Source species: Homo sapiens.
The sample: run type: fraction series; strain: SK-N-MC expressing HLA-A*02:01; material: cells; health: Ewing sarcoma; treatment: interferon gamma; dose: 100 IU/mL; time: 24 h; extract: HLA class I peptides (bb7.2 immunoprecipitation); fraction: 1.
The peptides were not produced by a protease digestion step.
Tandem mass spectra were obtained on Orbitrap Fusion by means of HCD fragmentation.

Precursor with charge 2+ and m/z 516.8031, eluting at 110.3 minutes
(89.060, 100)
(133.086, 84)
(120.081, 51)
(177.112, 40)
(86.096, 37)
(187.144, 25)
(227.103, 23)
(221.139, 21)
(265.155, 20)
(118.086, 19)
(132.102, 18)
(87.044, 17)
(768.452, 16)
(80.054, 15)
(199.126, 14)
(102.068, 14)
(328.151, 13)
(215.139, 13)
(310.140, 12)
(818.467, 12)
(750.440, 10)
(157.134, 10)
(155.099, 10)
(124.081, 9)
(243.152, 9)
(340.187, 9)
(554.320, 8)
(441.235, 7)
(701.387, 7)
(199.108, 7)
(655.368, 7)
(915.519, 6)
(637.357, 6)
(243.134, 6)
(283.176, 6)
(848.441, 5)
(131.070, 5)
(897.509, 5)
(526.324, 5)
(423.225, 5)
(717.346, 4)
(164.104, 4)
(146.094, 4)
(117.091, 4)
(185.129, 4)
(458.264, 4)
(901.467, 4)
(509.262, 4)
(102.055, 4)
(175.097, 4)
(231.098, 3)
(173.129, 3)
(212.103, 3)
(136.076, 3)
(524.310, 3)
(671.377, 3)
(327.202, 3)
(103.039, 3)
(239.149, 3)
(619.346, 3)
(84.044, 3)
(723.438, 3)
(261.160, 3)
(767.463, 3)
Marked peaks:
120.08	imm(F)
86.10	imm(L/I)
227.10	b2
265.16	y2
118.09	y1
768.45	b7
328.15	b3
310.14	b3-H2O
750.44	b7-H2O
441.24	b4
199.11	a2
655.37	b6
915.52	b8
637.36	b6-H2O
897.51	b8-H2O
423.23	b4-H2O
102.06	imm(E)
84.04	imm(E-H2O)
Candidates, best first: {"PETITILFV": "80%", "TLPETLLFV": "5%"}
Different peptides fit this precursor.
Neutral mass: 1031.592 Da
Probably co-isolated: ALPEIFTEL, 2+, precursor 516.78. Ions: y1 132.10, b2 185.13, y4 509.26, b5 524.31, b6 671.38, y7 848.44, b8 901.47